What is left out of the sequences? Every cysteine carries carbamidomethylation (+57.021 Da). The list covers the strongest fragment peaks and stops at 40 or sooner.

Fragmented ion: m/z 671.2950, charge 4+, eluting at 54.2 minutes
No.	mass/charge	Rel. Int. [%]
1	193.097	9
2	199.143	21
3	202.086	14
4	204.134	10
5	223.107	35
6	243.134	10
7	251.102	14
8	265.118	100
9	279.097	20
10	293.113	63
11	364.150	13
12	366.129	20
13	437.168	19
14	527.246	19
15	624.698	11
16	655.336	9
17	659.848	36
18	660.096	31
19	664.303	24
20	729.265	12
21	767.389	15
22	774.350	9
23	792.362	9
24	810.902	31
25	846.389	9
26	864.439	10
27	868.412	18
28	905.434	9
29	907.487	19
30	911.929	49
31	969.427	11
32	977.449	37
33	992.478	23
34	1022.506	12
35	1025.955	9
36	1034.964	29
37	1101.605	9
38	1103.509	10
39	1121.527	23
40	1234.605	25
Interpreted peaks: y4 (527.246) | y5 (664.303) | y6 (792.362) | y8 (992.478) | y9 (1121.527) | y10 (1234.605) | y12++ (767.389) | y13++ (810.902) | y14++ (868.412) | y15++ (911.929) | y16++ (977.449) | y17++ (1034.964) | b2 (293.113) | b3 (364.150) | b6 (729.265) | y2-H2O (243.134) | y6-H2O (774.350) | y9-H2O (1103.509) | y17-H2O++ (1025.955) | a2 (265.118) | SY-CO internal (223.107) | SY internal (251.102) | YD internal (279.097) | SYD internal (366.129) | ASYD internal (437.168)
Suggested sequence: YEASYDMSDSGK(gg)LESLQHHEEL [99%]
Modified residues: a diglycine remnant of ubiquitin on K12; Molecular formula: C113H168N30O44S; Calculated monoisotopic mass: 2681.1551 Da; Precursor error: -1.6 ppm; From protein: ATP-dependent 6-phosphofructokinase, platelet type (Pfkp, Q9WUA3); Species: Mus musculus; Measured neutral mass: 2681.151 Da; Order taken from the database: Y1-E2, S4-Y5, G11-K12, S15-L16, H19-L22

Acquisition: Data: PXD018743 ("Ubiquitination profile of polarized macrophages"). The sample originates from Mus musculus. Experimental condition: material: macrophages; treatment: lipopolysaccharide; extract: K-ε-GG ubiquitin remnant peptide enrichment. The proteins underwent trypsin digestion. Instrument: Q Exactive; fragmentation: HCD.